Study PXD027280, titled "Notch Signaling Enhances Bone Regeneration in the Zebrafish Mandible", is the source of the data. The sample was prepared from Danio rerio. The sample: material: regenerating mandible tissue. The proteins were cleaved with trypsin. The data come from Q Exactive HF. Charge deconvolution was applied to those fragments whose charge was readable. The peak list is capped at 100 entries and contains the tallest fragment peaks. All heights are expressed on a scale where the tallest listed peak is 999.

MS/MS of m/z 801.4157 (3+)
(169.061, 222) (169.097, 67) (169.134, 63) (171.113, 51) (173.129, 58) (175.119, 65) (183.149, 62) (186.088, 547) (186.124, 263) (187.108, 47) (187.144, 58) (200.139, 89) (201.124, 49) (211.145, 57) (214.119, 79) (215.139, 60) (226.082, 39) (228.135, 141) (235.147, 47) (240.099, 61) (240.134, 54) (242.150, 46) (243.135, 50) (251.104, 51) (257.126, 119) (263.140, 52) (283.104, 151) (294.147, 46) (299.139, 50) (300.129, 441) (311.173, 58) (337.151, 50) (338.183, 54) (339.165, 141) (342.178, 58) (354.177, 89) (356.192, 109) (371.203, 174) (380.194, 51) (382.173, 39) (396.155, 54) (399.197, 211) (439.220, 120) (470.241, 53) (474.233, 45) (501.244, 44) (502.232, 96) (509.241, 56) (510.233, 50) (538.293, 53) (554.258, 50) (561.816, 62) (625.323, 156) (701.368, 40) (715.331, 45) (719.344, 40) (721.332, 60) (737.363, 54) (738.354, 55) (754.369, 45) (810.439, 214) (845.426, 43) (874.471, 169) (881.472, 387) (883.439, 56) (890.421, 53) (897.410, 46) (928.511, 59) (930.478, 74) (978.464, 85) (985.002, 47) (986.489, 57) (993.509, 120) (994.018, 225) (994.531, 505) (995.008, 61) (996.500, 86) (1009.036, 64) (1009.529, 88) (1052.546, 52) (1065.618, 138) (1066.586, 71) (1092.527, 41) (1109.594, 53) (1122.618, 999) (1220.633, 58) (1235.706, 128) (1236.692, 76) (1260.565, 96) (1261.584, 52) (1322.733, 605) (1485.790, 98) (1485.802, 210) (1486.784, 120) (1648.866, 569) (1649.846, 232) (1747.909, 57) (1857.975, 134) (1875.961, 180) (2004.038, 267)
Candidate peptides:
1. GQNVQQVYYSIGALAK[Carbamidomethyl]SVYEK - fair, 75%
Measured neutral mass: 2401.225 Da
Fragment matches: 169.061 b2-NH3+, 169.097 SV-H2O internal, 171.113 IG internal, 173.129 SI-CO internal, 186.088 b2+, 186.124 NV-CO internal, 187.108 SV internal, 200.139 VQ-CO internal, 201.124 SI internal, 214.119 NV internal, 228.135 VQ internal, 235.147 VY-CO internal, 242.150 IGA internal, 251.104 YS internal, 257.126 QQ internal, 263.140 VY internal, 283.104 b3-NH3+, 300.129 b3+, 342.178 QNV internal, 356.192 VQQ internal, 371.203 a4+, 382.173 b4-NH3+, 399.197 b4+, 439.220 y3+, 509.241 b5-H2O+, 510.233 b5-NH3+, 538.293 y4+, 554.258 QVYY internal, 561.816 y10++, 625.323 y5+, 737.363 b7-NH3+, 810.439 y6+, 874.471 y15++, 881.472 y7+, 993.509 y17-H2O++, 994.018 y17-NH3++, 1122.618 y10+, 1235.706 y11+, 1322.733 y12+, 1485.790 y13+, 1486.784 y13+ iso1, 1648.866 y14+, 1747.909 y15+, 1857.975 y16-H2O+, 1875.961 y16+, 2004.038 y17+